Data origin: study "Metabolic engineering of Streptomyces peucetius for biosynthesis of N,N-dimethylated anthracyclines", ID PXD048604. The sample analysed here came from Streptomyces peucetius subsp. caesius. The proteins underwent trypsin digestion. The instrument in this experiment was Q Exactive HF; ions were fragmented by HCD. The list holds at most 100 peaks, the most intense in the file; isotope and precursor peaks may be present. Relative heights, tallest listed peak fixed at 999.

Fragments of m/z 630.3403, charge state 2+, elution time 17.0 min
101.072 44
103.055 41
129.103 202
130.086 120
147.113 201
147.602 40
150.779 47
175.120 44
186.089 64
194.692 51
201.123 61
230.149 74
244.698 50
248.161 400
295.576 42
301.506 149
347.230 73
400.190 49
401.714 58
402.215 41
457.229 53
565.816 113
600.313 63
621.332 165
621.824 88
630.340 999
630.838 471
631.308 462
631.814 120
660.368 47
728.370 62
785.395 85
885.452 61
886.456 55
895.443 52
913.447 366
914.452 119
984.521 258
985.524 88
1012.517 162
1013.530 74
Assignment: EGGRTVGAGQVTK (prob. 99%)
Mods: none
Mass error: +2.4 ppm
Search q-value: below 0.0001
From protein: Elongation factor Tu (tuf, A0ABY6ICY7)
Residues: 382-394
Ion assignments: 101.072 Imm-Q; 129.103 y1-H2O; 130.086 y1-NH3; 147.113 y1; 186.089 GQ internal; 201.123 TV internal; 230.149 y2-H2O; 248.161 y2; 347.230 y3; 400.190 b4; 457.229 b10^2; 565.816 y12^2; 600.313 b6; 621.332 precursor-H2O^2; 621.824 precursor-NH3^2; 630.340 precursor^2; 630.838 precursor^2 isotope; 660.368 y7; 728.370 b8; 785.395 b9; 885.452 a10; 886.456 a10 isotope; 895.443 b10-H2O; 913.447 b10; 914.452 b10 isotope; 984.521 a11; 985.524 a11 isotope; 1012.517 b11; 1013.530 b11 isotope